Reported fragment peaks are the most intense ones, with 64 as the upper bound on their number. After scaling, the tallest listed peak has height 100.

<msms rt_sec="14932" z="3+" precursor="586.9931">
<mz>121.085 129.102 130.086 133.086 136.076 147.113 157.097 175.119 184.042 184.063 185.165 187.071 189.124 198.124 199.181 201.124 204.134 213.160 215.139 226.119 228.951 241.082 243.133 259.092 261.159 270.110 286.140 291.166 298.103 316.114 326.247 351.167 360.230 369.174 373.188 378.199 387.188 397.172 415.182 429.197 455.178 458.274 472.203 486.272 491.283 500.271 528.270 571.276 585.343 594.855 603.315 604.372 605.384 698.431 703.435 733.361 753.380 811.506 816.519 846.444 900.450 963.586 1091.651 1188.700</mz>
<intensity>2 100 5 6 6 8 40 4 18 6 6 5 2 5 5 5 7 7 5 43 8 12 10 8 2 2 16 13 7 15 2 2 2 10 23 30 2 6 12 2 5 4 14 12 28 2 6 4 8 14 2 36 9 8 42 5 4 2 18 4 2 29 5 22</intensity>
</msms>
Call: [Carbamyl]-IEEGVPQFLVLISSGK, probability 0.99
Precursor mass error: +0.6 ppm
Explained intensity: 81%
Source protein: Collagen alpha-3(VI) chain (COL6A3, P12111)
Protein positions: 1332-1347
Order taken from the database: none
Annotated peaks: 129.102 a1; 130.086 y1-NH3; 147.113 y1; 157.097 b1; 185.165 int LV-CO; 187.071 int EG; 198.124 int PQ-CO; 201.124 int IS; 204.134 y2; 213.160 int LV; 226.119 int PQ; 241.082 int EE-H2O; 259.092 int EE; 261.159 int FL; 286.140 b2; 291.166 y3; 298.103 int EEG-H2O; 316.114 int EEG; 360.230 int FLV; 373.188 int PQF; 378.199 y4; 387.188 a3; 397.172 b3-H2O; 415.182 b3; 472.203 b4; 486.272 int PQFL; 491.283 y5; 571.276 b5; 585.343 int PQFLV; 594.855 y11++; 604.372 y6; 703.435 y7; 816.519 y8; 963.586 y9; 1091.651 y10; 1188.700 y11

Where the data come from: Biological source: Homo sapiens. Enzyme used for proteolysis: trypsin. Fragmentation by HCD.